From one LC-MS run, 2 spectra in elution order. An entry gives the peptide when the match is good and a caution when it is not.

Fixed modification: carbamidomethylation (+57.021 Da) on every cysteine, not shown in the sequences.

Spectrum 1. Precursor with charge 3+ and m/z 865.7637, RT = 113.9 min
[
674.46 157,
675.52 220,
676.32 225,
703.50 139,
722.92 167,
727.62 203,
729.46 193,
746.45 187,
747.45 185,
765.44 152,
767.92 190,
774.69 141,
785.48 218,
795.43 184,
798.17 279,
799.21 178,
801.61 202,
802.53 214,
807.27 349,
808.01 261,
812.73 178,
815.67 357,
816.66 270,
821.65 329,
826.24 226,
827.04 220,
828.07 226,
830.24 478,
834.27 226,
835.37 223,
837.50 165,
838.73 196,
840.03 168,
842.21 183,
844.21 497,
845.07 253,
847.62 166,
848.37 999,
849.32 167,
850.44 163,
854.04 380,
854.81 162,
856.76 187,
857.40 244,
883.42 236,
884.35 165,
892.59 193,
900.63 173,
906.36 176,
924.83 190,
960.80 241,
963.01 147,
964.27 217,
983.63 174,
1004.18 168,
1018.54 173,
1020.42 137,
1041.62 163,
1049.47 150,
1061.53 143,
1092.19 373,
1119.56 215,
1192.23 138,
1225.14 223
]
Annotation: none
Leading candidate: no reliable match
Neutral mass: 2594.269 Da

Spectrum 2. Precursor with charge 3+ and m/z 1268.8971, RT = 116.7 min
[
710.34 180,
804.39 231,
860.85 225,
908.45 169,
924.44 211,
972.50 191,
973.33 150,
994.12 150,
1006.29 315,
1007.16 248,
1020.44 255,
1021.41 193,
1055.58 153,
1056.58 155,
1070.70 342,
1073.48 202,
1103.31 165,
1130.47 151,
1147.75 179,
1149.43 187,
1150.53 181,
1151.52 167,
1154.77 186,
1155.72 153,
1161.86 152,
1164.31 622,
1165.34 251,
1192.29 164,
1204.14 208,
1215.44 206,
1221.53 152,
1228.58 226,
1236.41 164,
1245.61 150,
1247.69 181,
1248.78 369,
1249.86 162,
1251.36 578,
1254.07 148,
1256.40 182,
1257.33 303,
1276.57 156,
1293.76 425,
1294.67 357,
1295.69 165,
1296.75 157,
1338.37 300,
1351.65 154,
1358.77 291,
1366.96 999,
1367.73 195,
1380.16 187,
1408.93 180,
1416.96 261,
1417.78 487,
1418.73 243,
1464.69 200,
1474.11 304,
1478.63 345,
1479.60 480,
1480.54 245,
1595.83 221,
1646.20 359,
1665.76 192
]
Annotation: y(14)^2+ = 804.39, y(15)^2+ = 860.85, b(9) = 972.50, b(9) iso1 = 973.33, y(17)^2+ = 1006.29, b(10)-H2O = 1055.58, b(10)-NH3 = 1056.58, y(18)^2+ = 1070.70, b(10) = 1073.48, b(11) = 1130.47, y(19)^2+ = 1164.31, b(21)^2+ = 1192.29, y(10) = 1221.53, b(22)^2+ = 1248.78, y(21)^2+ = 1256.40, b(12)-NH3 = 1276.57, b(12) = 1293.76, b(12) iso1 = 1294.67, y(22)^2+ = 1338.37, y(23)^2+ = 1366.96, y(24)^2+ = 1416.96, y(25)^2+ = 1474.11, b(14) = 1478.63, y(13) = 1479.60, y(13) iso1 = 1480.54, y(28)^2+ = 1646.20
Leading candidate: GETQVTDQLTGYGQWEYQIQGNSAENEN[+0.9840]NSWTR
Assignment confidence: 30%
Could also be: GETQVTDQLTGYGQWEYQIQGNSAEN[+0.9840]ENNSWTR, probability 30%; GETQVTDQLTGYGQWEYQIQGNSAENENN[+0.9840]SWTR, probability 25%
Organism: Escherichia coli
Neutral mass: 3803.669 Da

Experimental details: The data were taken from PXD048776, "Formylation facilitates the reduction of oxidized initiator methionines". Organism(s): Escherichia coli. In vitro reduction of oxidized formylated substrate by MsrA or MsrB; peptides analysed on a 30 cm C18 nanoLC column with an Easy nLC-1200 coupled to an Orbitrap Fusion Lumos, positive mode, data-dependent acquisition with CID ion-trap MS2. The sample: method: C18 nanoLC, Orbitrap Fusion Lumos, positive mode, DDA CID. Protein cleavage by trypsin. Fragmentation by CID. Low-resolution MS/MS; allow 0.5 m/z on fragment masses.